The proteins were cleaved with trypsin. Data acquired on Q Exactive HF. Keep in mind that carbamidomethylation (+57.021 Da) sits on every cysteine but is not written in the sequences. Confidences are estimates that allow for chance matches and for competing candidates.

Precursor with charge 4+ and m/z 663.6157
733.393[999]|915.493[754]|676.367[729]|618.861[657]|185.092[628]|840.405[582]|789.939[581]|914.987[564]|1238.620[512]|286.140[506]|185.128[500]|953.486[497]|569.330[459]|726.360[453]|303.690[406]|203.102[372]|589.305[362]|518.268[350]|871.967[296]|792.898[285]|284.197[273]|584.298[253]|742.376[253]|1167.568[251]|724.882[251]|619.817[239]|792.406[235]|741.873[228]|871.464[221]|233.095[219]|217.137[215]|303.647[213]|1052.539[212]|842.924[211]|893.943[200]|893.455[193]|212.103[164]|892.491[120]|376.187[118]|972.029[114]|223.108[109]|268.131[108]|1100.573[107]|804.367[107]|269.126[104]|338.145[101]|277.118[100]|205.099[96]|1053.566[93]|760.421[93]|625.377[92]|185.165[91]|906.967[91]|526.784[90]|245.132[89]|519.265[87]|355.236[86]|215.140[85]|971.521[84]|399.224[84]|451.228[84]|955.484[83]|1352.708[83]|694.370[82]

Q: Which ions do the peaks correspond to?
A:
m/z 569.330: y10^2
m/z 618.861: y11^2 +V
m/z 676.367: y12^2 +D
m/z 733.393: y13^2 +N
m/z 789.939: y14^2 +I
m/z 871.464: y15^2 +Y
m/z 914.987: y16^2 +S
m/z 971.521: y17^2 +I
m/z 1100.573: y20^2 +NGS
m/z 185.128: b2 +LA
m/z 284.197: b3 +V
m/z 355.236: b4 +A
m/z 625.377: y5-17
m/z 724.882: y13-17^2
m/z 892.491: b10-18
m/z 269.126: int PNG
m/z 871.967: y15^2 M+1
m/z 915.493: y16^2 M+1
m/z 972.029: y17^2 M+1

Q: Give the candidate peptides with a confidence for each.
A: LAVAPNGSISYINDVSASIHPITRR - 90%
Looks chimeric with: TTTTTMIADVLNHAGQSAR, 3+, precursor 663.33. Ions: b2 203.102, y5 518.268, y6 589.305, y7 726.360, y8 840.405, y9 953.486, y12 1238.620